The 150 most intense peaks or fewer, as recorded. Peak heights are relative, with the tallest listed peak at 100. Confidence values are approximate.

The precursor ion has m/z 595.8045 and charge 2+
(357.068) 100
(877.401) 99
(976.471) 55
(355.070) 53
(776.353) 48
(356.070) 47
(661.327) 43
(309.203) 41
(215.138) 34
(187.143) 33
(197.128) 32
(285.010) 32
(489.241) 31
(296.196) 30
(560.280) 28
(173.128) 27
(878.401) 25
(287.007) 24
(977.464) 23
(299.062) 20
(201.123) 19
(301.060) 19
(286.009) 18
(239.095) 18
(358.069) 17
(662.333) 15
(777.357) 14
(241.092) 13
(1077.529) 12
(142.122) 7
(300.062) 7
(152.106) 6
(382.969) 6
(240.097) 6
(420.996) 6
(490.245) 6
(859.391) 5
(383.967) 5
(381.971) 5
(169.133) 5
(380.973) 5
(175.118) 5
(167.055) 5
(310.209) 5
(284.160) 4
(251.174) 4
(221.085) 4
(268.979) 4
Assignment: LTVTDTAGQER
Match confidence: 0.99
Alternative assignments: none in contention
Mods: none; Elemental formula: C48H83N15O20; Precursor error: +0.5 ppm; Matched intensity: 52%; Backbone bonds with an ion: 8 of 10; Neutral mass: 1189.594 Da; Residues the ladder does not order: G8-E10
Ions assigned: 173.128: internal TV-CO, 175.118: y1, 187.143: a2, 197.128: b2-H2O, 201.123: internal TV, 215.138: b2, 296.196: b3-H2O, 489.241: y4, 490.245: y4 M+1, 560.280: y5, 661.327: y6, 662.333: y6 M+1, 776.353: y7, 777.357: y7 M+1, 859.391: y8-H2O, 877.401: y8, 878.401: y8 M+1, 976.471: y9, 1077.529: y10

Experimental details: Recorded for this sample: organism: Medusavirus; material: purified virus particles; extract: whole virion proteins, tryptic digest; genome: AP018495. Digestion enzyme: trypsin. The mass spectrometer used for acquisition was Q Exactive Plus.